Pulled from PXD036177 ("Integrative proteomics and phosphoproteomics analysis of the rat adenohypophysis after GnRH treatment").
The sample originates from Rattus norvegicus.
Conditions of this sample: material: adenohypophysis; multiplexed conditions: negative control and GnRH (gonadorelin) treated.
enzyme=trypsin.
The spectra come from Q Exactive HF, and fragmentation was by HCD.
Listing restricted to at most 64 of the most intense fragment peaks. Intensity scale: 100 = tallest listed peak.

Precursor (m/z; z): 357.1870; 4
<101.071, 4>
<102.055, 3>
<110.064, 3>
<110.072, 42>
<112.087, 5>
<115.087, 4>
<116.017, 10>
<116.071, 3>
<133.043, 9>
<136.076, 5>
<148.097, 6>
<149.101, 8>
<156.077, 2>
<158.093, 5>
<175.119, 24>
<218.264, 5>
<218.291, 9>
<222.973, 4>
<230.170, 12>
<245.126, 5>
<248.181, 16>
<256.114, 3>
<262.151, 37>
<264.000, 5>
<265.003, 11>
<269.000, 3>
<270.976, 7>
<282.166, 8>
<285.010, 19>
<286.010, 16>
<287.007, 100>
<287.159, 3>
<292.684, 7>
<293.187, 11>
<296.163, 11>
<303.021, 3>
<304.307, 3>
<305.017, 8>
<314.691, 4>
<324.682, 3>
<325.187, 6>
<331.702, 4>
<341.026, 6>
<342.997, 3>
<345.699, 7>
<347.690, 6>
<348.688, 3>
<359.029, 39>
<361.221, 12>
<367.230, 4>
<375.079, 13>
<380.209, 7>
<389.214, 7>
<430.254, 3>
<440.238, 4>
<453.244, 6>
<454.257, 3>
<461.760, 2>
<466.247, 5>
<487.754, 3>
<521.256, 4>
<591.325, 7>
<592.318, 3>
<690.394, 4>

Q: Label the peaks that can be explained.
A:
m/z 101.071: Q immonium
m/z 110.072: H immonium
m/z 112.087: R-NH3 immonium
m/z 133.043: C(cam) immonium
m/z 158.093: y1-NH3
m/z 175.119: y1
m/z 230.170: whole tag
m/z 245.126: y2-NH3
m/z 262.151: y2
m/z 287.159: b3-H2O^2
m/z 296.163: b3^2
m/z 345.699: b4^2
m/z 361.221: y3
m/z 367.230: b1
m/z 380.209: b5-H2O^2
m/z 389.214: b5^2
m/z 453.244: b6^2
m/z 454.257: b2
m/z 521.256: y4
m/z 591.325: b3
m/z 690.394: b4

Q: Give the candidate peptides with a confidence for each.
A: {"[TMT6plex]-HSHVSQC[Carbamidomethyl]VSR": 0.99}

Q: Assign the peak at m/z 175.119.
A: The signal at m/z 175.119 corresponds to y1, namely the last residue (R), charge 1+.

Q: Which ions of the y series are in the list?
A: y1, y2, y3 and y4.